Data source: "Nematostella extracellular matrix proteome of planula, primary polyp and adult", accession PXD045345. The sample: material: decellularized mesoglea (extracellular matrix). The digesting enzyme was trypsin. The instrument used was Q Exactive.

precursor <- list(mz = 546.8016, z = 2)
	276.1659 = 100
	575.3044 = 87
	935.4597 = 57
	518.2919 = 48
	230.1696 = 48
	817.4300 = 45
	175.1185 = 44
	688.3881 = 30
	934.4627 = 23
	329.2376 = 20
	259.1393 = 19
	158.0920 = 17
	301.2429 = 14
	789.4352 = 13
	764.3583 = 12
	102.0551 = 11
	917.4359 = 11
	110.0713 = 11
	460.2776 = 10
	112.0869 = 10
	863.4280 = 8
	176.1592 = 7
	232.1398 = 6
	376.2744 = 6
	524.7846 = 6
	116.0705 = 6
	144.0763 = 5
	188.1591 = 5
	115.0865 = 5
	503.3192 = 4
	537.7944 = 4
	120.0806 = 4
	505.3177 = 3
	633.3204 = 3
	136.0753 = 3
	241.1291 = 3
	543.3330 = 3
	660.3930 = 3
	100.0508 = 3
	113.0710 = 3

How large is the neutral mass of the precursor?
1091.589 Da, calculated as (m/z − 1.00728) × 2.

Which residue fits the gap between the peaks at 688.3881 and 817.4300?
Peak-to-peak difference 129.0419; matches glutamate (E), residue mass 129.0426.

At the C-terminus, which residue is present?
R (arginine).

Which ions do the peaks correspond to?
175.1185 y(1) | 276.1659 y(2) | 518.2919 y(4) | 633.3204 y(5) | 764.3583 y(6) | 329.2376 b(1) | 460.2776 b(2) | 575.3044 b(3) | 688.3881 b(4) | 817.4300 b(5) | 158.0920 y(1)-NH3 | 259.1393 y(2)-NH3 | 301.2429 a(1) | 660.3930 a(4) | 789.4352 a(5) | 537.7944 precursor-H2O^2 | 102.0551 E immonium | 112.0869 R-NH3 immonium | 230.1696 tag ion

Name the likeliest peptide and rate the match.
(+229.16)-VMDLETR (confidence 0.99)

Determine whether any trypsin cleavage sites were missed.
No site was missed.

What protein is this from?
Lissencephaly-1 homolog (v1g242515, A7S338), residues 63 to 69.

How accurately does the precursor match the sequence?
The error is +3.5 ppm relative to the theoretical m/z of 546.7997.

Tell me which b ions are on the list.
b1, b2, b3, b4 and b5.